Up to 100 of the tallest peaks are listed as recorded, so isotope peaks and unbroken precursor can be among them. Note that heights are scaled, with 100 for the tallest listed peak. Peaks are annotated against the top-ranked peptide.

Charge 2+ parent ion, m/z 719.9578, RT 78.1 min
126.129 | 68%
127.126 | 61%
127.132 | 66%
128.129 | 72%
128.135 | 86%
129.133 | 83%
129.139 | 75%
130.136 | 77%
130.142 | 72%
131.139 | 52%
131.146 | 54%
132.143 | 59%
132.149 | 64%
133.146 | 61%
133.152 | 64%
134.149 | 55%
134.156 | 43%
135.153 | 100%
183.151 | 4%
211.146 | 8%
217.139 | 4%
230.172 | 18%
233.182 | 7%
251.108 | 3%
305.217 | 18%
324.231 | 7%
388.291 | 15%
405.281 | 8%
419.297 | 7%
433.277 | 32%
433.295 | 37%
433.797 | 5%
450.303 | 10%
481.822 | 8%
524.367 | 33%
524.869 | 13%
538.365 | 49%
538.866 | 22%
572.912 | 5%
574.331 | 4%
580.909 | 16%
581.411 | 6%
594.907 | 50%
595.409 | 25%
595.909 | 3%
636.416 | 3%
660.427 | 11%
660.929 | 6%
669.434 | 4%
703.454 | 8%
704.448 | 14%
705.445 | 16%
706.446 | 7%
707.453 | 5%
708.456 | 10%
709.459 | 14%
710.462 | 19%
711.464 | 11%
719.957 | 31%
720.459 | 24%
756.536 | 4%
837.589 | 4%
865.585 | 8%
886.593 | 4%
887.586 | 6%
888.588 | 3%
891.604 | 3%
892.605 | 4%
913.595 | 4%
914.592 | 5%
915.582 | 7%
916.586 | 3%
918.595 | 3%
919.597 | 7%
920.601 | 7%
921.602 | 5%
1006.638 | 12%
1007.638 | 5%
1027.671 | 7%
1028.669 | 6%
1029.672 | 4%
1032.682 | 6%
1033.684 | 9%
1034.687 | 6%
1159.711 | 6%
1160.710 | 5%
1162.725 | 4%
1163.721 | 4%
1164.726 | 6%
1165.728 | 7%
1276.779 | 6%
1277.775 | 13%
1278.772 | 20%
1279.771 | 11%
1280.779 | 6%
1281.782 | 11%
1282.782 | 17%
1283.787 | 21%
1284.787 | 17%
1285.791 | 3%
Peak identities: 251.108 = y2, 574.331 = y5, 1006.638 = y6, 433.277 = b1, 865.585 = b2, 538.365 = b4 2+, 594.907 = b5 2+, 660.427 = b6 2+, 405.281 = a1, 837.589 = a2, 719.957 = p 2+, 324.231 = int(PIL), 756.536 = int(K(tmtpro)PIL), 305.217 = intact tag, 126.129 = tag reporter, 127.126 = tag reporter, 127.132 = tag reporter, 128.129 = tag reporter, 128.135 = tag reporter, 129.133 = tag reporter, 129.139 = tag reporter, 130.136 = tag reporter, 130.142 = tag reporter, 131.139 = tag reporter, 131.146 = tag reporter, 132.143 = tag reporter, 132.149 = tag reporter, 133.146 = tag reporter, 133.152 = tag reporter, 134.149 = tag reporter, 134.156 = tag reporter, 135.153 = tag reporter, 538.866 = b4 2+ isotope, 595.409 = b5 2+ isotope, 595.909 = b5 2+ 2nd isotope, 660.929 = b6 2+ isotope, 720.459 = p 2+ isotope, 1007.638 = y6 isotope
Rank 1: (tmtpro)-QK(tmtpro)PILMT (prob. 75%); or anything else (prob. 25%)

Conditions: Source species: Mus musculus. Enzymatic digestion was performed using trypsin. Fragmentation was carried out by HCD, with Orbitrap Exploris 480 as the instrument.